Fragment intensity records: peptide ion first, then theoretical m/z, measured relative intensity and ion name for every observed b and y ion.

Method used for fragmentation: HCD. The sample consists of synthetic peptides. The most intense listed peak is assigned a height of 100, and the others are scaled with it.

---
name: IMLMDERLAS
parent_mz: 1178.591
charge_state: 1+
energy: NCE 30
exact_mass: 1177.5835
mz_values: [245.132, 358.216, 446.272, 575.315, 604.283, 889.427, 1073.548]
intensity_values: [11, 12, 18, 100, 6, 19, 18]
ion: ["b2", "b3", "y4", "y5", "b5", "b7", "b9"]

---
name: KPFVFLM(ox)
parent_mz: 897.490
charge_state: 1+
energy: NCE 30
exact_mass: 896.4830
mz_values: [166.053, 226.155, 279.137, 373.223, 426.206, 472.292, 619.360, 732.444, 769.395]
intensity_values: [17, 27, 26, 44, 15, 96, 71, 100, 18]
ion: ["y1", "b2", "y2", "b3", "y3", "b4", "b5", "b6", "y6"]

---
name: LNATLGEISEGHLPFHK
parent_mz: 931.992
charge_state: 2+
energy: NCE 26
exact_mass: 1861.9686
mz_values: [228.134, 284.172, 299.171, 400.219, 513.303, 528.293, 641.377, 699.367, 732.386, 782.910, 812.451, 818.428, 835.457, 858.939, 964.500, 1051.532, 1164.616, 1222.606, 1293.659, 1335.690, 1350.680, 1463.764]
intensity_values: [27, 12, 28, 27, 8, 100, 25, 16, 16, 25, 13, 35, 22, 25, 14, 59, 26, 20, 21, 45, 89, 26]
ion: ["b2", "y2", "b3", "b4", "b5", "y4", "y5", "b7", "y13^2", "y14^2", "b8", "y15^2", "y7", "b16^2", "y8", "y9", "y10", "b12", "y11", "b13", "y12", "y13"]

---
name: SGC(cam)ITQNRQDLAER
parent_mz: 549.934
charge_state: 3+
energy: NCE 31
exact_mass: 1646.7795
mz_values: [145.061, 175.119, 305.091, 375.199, 444.238, 488.283, 501.260, 565.289, 603.310, 615.813, 672.355, 731.368, 752.370, 780.881]
intensity_values: [6, 5, 20, 2, 2, 8, 8, 14, 2, 100, 71, 3, 26, 10]
ion: ["b2", "y1", "b3", "y3", "y7^2", "y4", "y8^2", "y9^2", "y5", "y10^2", "y11^2", "y6", "y12^2", "y13^2"]

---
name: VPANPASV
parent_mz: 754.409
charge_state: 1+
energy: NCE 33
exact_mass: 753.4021
mz_values: [197.128, 205.118, 268.166, 276.155, 373.208, 382.208, 479.261, 487.251, 550.298, 637.330, 655.341]
intensity_values: [29, 20, 19, 5, 92, 100, 11, 17, 23, 22, 31]
ion: ["b2", "y2", "b3", "y3", "y4", "b4", "b5", "y5", "b6", "b7", "y7"]

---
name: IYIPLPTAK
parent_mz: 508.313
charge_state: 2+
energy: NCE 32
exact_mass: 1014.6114
mz_values: [147.113, 218.150, 277.155, 313.697, 319.198, 370.239, 390.239, 416.250, 529.334, 626.387, 739.471, 902.535]
intensity_values: [3, 5, 83, 13, 2, 3, 2, 78, 6, 100, 32, 6]
ion: ["y1", "y2", "b2", "y6^2", "y3", "y7^2", "b3", "y4", "y5", "y6", "y7", "y8"]

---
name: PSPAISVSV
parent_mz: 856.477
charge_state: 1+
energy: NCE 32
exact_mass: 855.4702
mz_values: [185.092, 205.118, 282.145, 304.187, 353.182, 391.219, 466.266, 504.303, 553.298, 652.366, 672.393, 739.398, 759.425]
intensity_values: [16, 5, 5, 1, 100, 1, 39, 2, 23, 8, 23, 4, 2]
ion: ["b2", "y2", "b3", "y3", "b4", "y4", "b5", "y5", "b6", "b7", "y7", "b8", "y8"]

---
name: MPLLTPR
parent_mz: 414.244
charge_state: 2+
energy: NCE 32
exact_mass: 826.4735
mz_values: [175.119, 229.101, 272.172, 342.185, 348.724, 373.219, 486.303, 599.388, 696.440]
intensity_values: [7, 6, 12, 16, 57, 27, 99, 100, 94]
ion: ["y1", "b2", "y2", "b3", "y6^2", "y3", "y4", "y5", "y6"]

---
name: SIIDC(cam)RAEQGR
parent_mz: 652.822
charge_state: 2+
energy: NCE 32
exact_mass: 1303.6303
mz_values: [175.119, 201.123, 360.199, 438.709, 496.222, 552.764, 560.279, 945.446]
intensity_values: [8, 18, 11, 100, 3, 3, 8, 8]
ion: ["y1", "b2", "y3", "y7^2", "y8^2", "y9^2", "y5", "b8"]

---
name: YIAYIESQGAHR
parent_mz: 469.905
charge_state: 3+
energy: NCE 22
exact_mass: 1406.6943
mz_values: [175.119, 277.155, 312.178, 328.167, 348.192, 392.688, 440.236, 449.230, 511.255, 530.762, 566.281, 568.295, 622.823, 655.327, 784.370, 897.454]
intensity_values: [1, 15, 1, 1, 5, 2, 5, 11, 1, 13, 100, 2, 9, 5, 7, 3]
ion: ["y1", "b2", "y2", "y6^2", "b3", "y7^2", "y4", "y8^2", "b4", "y9^2", "y10^2", "y5", "y11^2", "y6", "y7", "y8"]